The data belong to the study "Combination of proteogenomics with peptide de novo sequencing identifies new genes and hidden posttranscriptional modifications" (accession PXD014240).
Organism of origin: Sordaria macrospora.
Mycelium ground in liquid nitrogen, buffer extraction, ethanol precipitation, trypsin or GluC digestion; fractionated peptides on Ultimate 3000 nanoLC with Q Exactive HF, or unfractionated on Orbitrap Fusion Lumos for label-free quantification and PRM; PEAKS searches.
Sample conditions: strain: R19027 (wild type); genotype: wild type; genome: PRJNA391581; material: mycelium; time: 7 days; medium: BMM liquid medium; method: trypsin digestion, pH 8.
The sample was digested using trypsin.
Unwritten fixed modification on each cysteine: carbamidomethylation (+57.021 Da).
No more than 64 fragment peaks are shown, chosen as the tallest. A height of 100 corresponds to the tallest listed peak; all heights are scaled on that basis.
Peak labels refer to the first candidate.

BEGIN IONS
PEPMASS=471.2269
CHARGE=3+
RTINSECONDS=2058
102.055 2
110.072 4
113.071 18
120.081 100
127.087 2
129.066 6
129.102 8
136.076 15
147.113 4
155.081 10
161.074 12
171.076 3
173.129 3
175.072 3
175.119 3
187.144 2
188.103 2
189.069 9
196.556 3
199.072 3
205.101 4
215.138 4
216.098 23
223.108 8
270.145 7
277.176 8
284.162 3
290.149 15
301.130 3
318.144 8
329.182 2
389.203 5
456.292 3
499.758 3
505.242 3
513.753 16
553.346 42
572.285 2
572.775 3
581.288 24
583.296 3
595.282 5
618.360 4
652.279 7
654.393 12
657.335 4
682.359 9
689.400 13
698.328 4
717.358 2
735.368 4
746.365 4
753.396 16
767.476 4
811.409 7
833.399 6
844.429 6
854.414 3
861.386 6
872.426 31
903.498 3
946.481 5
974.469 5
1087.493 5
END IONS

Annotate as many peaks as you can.
y2 +FG (223.108), b2 +TN (216.098), b3 +L (329.182), b6 +DKY (735.368), b7 +H (872.426), b9++ +PG (513.753), b10++ +Y (595.282), b2-NH3 (199.072), b6-H2O (717.358), b7-H2O (854.414), b9-NH3++ (505.242), a2 (188.103), a7 (844.429), internal-PGY (318.144), immonium H (110.072), immonium F (120.081), immonium Y (136.076)

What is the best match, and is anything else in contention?
TNLDKYHPGYFG
P(correct): 99%
Alternatives: none found